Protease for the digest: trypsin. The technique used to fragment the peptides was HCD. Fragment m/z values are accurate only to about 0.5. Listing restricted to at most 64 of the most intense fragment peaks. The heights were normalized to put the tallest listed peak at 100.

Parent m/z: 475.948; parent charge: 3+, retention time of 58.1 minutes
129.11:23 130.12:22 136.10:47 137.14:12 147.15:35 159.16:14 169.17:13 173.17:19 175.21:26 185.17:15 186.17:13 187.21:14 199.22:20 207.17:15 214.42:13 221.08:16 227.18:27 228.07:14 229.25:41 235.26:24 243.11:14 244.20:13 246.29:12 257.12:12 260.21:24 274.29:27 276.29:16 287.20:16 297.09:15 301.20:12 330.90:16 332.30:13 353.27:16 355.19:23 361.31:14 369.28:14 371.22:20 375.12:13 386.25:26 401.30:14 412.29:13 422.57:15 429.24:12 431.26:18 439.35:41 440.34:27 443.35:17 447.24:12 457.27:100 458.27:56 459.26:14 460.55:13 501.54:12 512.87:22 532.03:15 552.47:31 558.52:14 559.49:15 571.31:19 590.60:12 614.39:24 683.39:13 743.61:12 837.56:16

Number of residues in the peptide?
Residues: 13.

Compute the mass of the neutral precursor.
1424.822 Da, from (m/z − 1.00728) × 3.

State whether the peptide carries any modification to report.
No, nothing to report.

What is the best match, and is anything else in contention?
- KGTVAPEELQLIK, probability 0.99

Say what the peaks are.
147.15	y1
260.21	y2
614.39	y5
287.20	b3
386.25	b4
457.27	b5
229.25	b5++
683.39	b7
129.11	y1-H2O
439.35	b5-H2O